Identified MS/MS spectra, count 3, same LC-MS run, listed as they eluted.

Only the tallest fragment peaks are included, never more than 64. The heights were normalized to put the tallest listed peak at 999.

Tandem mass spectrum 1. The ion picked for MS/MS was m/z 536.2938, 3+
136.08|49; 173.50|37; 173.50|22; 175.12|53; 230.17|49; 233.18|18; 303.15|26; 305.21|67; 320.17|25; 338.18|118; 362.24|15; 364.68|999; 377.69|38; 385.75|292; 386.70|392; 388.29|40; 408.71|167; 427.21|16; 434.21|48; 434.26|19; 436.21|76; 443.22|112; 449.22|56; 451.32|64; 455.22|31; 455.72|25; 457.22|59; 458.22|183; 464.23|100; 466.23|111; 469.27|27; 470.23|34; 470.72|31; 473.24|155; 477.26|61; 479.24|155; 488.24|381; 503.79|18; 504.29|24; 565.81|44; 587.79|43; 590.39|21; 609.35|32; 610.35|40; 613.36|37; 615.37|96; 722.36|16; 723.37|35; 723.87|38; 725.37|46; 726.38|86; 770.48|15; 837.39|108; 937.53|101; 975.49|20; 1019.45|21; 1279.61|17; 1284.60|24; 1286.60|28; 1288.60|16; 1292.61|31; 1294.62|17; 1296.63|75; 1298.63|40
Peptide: [+304.2071]-GDTSGDYRK[+304.2071] (highly likely)
Ion assignments:
136.08|49 [Imm-Y]; 173.50|37 [unknown]; 173.50|22 [unknown]; 175.12|53 [unknown]; 230.17|49 [unknown]; 233.18|18 [unknown]; 303.15|26 [unknown]; 305.21|67 [intact tag]; 320.17|25 [unknown]; 338.18|118 [unknown]; 362.24|15 [b1]; 364.68|999 [unknown]; 377.69|38 [unknown]; 385.75|292 [y3^2]; 386.70|392 [unknown]; 388.29|40 [unknown]; 408.71|167 [unknown]; 427.21|16 [unknown]; 434.21|48 [unknown]; 434.26|19 [y4-H2O^2]; 436.21|76 [unknown]; 443.22|112 [unknown]; 449.22|56 [unknown]; 451.32|64 [y1]; 455.22|31 [unknown]; 455.72|25 [unknown]; 457.22|59 [unknown]; 458.22|183 [unknown]; 464.23|100 [unknown]; 466.23|111 [unknown]; 469.27|27 [unknown]; 470.23|34 [unknown]; 470.72|31 [unknown]; 473.24|155 [unknown]; 477.26|61 [b2]; 479.24|155 [unknown]; 488.24|381 [unknown]; 503.79|18 [unknown]; 504.29|24 [unknown]; 565.81|44 [y7^2]; 587.79|43 [unknown]; 590.39|21 [y2-NH3]; 609.35|32 [unknown]; 610.35|40 [unknown]; 613.36|37 [unknown]; 615.37|96 [unknown]; 722.36|16 [b5]; 723.37|35 [unknown]; 723.87|38 [unknown]; 725.37|46 [unknown]; 726.38|86 [unknown]; 770.48|15 [y3]; 837.39|108 [b6]; 937.53|101 [unknown]; 975.49|20 [unknown]; 1019.45|21 [unknown]; 1279.61|17 [unknown]; 1284.60|24 [unknown]; 1286.60|28 [unknown]; 1288.60|16 [unknown]; 1292.61|31 [unknown]; 1294.62|17 [unknown]; 1296.63|75 [unknown]; 1298.63|40 [unknown]

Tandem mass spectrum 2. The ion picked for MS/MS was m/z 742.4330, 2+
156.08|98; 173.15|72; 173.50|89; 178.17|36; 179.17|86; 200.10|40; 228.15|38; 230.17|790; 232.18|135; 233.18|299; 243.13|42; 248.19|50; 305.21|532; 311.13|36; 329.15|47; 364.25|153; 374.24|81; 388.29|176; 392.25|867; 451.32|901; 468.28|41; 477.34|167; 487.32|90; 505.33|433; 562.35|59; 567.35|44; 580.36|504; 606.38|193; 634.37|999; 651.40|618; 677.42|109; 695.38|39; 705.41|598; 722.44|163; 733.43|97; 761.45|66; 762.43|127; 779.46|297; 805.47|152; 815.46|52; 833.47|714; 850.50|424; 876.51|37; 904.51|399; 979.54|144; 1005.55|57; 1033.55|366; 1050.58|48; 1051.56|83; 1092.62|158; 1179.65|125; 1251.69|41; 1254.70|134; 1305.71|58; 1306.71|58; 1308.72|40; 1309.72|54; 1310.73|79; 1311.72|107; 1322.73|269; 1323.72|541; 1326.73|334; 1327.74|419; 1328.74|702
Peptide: [+304.2071]-SLEAQAEK[+304.2071] (almost certain)
Ion assignments:
156.08|98 [unknown]; 173.15|72 [unknown]; 173.50|89 [unknown]; 178.17|36 [unknown]; 179.17|86 [unknown]; 200.10|40 [AQ internal]; 228.15|38 [unknown]; 230.17|790 [unknown]; 232.18|135 [unknown]; 233.18|299 [unknown]; 243.13|42 [LE internal]; 248.19|50 [unknown]; 305.21|532 [intact tag]; 311.13|36 [EAQ-H2O internal]; 329.15|47 [EAQ internal]; 364.25|153 [a1]; 374.24|81 [unknown]; 388.29|176 [unknown]; 392.25|867 [b1]; 451.32|901 [y1]; 468.28|41 [unknown]; 477.34|167 [a2]; 487.32|90 [b2-H2O]; 505.33|433 [b2]; 562.35|59 [y2-H2O]; 567.35|44 [unknown]; 580.36|504 [y2]; 606.38|193 [a3]; 634.37|999 [b3]; 651.40|618 [y3]; 677.42|109 [a4]; 695.38|39 [unknown]; 705.41|598 [b4]; 722.44|163 [unknown]; 733.43|97 [p-H2O^2]; 761.45|66 [y4-H2O]; 762.43|127 [y4-NH3]; 779.46|297 [y4]; 805.47|152 [a5]; 815.46|52 [b5-H2O]; 833.47|714 [b5]; 850.50|424 [y5]; 876.51|37 [a6]; 904.51|399 [b6]; 979.54|144 [y6]; 1005.55|57 [a7]; 1033.55|366 [b7]; 1050.58|48 [unknown]; 1051.56|83 [unknown]; 1092.62|158 [y7]; 1179.65|125 [unknown]; 1251.69|41 [unknown]; 1254.70|134 [unknown]; 1305.71|58 [unknown]; 1306.71|58 [unknown]; 1308.72|40 [unknown]; 1309.72|54 [unknown]; 1310.73|79 [unknown]; 1311.72|107 [unknown]; 1322.73|269 [unknown]; 1323.72|541 [unknown]; 1326.73|334 [unknown]; 1327.74|419 [unknown]; 1328.74|702 [unknown]

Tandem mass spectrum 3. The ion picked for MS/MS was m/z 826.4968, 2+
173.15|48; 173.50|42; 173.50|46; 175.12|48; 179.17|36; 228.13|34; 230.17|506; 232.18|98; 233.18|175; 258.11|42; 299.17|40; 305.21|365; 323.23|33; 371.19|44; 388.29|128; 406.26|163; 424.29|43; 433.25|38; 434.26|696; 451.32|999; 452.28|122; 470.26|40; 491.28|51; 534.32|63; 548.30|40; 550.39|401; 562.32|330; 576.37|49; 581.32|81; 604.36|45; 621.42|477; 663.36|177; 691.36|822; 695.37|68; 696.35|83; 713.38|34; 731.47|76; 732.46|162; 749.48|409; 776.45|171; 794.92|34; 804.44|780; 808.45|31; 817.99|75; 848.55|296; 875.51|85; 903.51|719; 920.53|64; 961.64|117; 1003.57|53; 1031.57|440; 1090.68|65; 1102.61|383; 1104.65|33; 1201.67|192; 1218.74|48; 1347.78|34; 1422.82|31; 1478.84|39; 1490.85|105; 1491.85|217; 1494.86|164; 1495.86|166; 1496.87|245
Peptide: [+304.2071]-EQELVQAVK[+304.2071] (almost certain)
Ion assignments:
173.15|48 [unknown]; 173.50|42 [unknown]; 173.50|46 [unknown]; 175.12|48 [unknown]; 179.17|36 [unknown]; 228.13|34 [VQ internal]; 230.17|506 [unknown]; 232.18|98 [unknown]; 233.18|175 [unknown]; 258.11|42 [QE internal]; 299.17|40 [VQA internal]; 305.21|365 [intact tag]; 323.23|33 [unknown]; 371.19|44 [QEL internal]; 388.29|128 [unknown]; 406.26|163 [a1]; 424.29|43 [unknown]; 433.25|38 [unknown]; 434.26|696 [b1]; 451.32|999 [y1]; 452.28|122 [unknown]; 470.26|40 [QELV internal]; 491.28|51 [unknown]; 534.32|63 [a2]; 548.30|40 [unknown]; 550.39|401 [y2]; 562.32|330 [b2]; 576.37|49 [unknown]; 581.32|81 [unknown]; 604.36|45 [unknown]; 621.42|477 [y3]; 663.36|177 [a3]; 691.36|822 [b3]; 695.37|68 [unknown]; 696.35|83 [unknown]; 713.38|34 [unknown]; 731.47|76 [y4-H2O]; 732.46|162 [y4-NH3]; 749.48|409 [y4]; 776.45|171 [a4]; 794.92|34 [unknown]; 804.44|780 [b4]; 808.45|31 [unknown]; 817.99|75 [p-NH3^2]; 848.55|296 [y5]; 875.51|85 [a5]; 903.51|719 [b5]; 920.53|64 [unknown]; 961.64|117 [y6]; 1003.57|53 [a6]; 1031.57|440 [b6]; 1090.68|65 [y7]; 1102.61|383 [b7]; 1104.65|33 [unknown]; 1201.67|192 [b8]; 1218.74|48 [y8]; 1347.78|34 [unknown]; 1422.82|31 [unknown]; 1478.84|39 [unknown]; 1490.85|105 [unknown]; 1491.85|217 [unknown]; 1494.86|164 [unknown]; 1495.86|166 [unknown]; 1496.87|245 [unknown]

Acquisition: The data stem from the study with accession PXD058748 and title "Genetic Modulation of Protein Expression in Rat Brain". In terms of species, the sample is from Rattus norvegicus. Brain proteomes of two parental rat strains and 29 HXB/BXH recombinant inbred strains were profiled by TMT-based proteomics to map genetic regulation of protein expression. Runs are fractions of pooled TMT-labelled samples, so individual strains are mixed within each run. The protein sample was treated with trypsin for digestion. Instrument: Orbitrap Fusion; fragmentation: HCD.